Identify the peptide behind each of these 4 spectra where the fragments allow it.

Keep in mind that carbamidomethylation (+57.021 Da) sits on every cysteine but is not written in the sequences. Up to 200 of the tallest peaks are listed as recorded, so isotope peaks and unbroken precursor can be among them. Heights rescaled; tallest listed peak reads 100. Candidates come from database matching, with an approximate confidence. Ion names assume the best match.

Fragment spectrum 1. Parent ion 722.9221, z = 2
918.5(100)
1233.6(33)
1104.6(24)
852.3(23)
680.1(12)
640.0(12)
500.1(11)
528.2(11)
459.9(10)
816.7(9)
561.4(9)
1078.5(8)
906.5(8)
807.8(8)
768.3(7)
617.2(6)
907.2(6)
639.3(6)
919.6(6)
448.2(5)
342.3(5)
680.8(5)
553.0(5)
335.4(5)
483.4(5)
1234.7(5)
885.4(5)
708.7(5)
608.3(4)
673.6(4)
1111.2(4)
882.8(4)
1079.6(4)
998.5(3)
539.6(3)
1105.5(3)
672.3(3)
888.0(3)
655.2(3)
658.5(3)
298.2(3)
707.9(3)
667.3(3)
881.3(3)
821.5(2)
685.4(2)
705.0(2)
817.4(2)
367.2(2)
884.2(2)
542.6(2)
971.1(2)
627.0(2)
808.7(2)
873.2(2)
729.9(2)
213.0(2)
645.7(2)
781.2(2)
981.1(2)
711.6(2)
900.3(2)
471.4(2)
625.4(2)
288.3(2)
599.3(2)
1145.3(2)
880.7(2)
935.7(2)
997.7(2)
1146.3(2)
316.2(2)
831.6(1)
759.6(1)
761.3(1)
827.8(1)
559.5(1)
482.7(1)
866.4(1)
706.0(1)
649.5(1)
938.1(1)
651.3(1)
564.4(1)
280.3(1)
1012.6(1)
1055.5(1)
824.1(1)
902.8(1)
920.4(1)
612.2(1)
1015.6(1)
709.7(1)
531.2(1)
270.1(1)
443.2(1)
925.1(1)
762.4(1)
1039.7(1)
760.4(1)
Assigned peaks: nothing assigned
Candidate: no reliable match

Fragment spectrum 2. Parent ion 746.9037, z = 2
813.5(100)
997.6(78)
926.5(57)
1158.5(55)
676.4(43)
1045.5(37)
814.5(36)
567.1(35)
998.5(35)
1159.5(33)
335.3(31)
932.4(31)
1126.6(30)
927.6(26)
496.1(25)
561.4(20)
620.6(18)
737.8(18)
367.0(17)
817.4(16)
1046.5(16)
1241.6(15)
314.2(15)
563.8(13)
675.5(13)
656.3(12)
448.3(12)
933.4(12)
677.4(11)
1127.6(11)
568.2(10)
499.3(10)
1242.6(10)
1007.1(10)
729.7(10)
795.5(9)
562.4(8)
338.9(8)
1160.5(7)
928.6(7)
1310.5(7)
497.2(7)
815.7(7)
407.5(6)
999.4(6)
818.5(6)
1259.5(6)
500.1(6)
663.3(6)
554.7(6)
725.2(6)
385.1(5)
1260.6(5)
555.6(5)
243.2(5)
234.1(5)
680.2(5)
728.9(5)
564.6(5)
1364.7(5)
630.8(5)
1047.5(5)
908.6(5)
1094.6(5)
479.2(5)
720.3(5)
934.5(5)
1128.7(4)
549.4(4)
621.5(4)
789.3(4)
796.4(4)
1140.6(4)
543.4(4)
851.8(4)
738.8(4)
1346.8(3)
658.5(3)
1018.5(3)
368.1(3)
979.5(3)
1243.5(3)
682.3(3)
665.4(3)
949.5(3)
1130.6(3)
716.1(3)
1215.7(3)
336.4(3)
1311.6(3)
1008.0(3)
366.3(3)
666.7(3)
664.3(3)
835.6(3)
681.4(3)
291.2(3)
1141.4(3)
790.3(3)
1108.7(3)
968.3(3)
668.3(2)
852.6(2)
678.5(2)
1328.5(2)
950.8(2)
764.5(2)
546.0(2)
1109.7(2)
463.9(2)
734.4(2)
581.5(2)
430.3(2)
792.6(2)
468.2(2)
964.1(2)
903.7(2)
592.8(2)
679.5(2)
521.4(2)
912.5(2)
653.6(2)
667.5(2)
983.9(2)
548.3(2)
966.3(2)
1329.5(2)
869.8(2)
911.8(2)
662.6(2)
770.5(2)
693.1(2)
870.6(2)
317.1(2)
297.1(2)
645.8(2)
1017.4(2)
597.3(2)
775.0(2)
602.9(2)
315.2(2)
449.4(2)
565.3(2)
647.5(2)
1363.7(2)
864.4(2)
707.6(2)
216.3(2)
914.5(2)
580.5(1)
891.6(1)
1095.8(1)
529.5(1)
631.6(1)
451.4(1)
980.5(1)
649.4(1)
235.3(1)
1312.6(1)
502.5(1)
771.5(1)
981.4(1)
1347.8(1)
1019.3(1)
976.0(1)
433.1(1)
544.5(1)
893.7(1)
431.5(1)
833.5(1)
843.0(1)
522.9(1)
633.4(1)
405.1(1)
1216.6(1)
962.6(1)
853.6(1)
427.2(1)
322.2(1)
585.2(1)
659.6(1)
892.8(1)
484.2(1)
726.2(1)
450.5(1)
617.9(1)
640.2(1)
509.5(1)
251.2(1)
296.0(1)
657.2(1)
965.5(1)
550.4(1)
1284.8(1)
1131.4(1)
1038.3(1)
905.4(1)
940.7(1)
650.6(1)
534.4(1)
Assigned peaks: nothing assigned
Candidate: unknown

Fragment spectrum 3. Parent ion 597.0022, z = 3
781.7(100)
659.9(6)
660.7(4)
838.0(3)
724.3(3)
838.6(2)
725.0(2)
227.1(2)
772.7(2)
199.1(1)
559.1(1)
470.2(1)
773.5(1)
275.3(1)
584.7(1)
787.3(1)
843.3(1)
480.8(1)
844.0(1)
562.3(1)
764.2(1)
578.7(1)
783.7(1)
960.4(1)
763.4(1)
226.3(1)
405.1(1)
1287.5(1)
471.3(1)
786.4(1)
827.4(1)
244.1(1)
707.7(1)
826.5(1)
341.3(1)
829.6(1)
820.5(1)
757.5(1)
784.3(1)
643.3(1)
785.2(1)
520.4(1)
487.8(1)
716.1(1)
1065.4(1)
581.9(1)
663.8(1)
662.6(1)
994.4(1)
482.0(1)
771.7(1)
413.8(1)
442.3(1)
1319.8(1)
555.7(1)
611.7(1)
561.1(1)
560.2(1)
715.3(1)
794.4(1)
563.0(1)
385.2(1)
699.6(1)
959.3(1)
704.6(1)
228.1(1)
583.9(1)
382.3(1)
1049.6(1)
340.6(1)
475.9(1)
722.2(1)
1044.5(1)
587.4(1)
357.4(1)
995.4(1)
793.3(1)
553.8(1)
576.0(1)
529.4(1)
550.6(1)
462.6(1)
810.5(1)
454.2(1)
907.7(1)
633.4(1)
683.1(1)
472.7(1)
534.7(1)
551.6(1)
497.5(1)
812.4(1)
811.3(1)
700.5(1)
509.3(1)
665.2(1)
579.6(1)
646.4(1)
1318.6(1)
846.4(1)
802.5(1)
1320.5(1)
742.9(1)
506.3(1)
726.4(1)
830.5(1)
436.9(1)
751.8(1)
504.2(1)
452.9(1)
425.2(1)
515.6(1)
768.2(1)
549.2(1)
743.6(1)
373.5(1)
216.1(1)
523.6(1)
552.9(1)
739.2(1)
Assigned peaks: nothing assigned
Candidate: unidentified

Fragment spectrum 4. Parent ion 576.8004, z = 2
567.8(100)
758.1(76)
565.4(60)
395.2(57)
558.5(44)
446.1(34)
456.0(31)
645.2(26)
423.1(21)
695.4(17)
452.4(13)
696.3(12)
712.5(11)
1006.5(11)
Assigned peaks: 395.2 is y3+; 565.4 is y5+; 712.5 is y6+; 645.2 is b6+; 758.1 is b7+; 1006.5 is b9+; 695.4 is y6-NH3+; 456.0 is y8-H2O++; 423.1 is b4-H2O+; 567.8 is p-H2O++
Candidate: [-17.0265]-QIDTFGLFTK - 0.85
Theoretical neutral mass: 1151.5863 Da

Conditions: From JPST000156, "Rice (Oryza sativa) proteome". Sample species: Oryza sativa. Experimental condition: material: undifferentiated cultured cells; extract: tryptic digest. The peptides come from proteins digested with trypsin. Recorded on LTQ Orbitrap. Fragment tolerance: 0.5 m/z.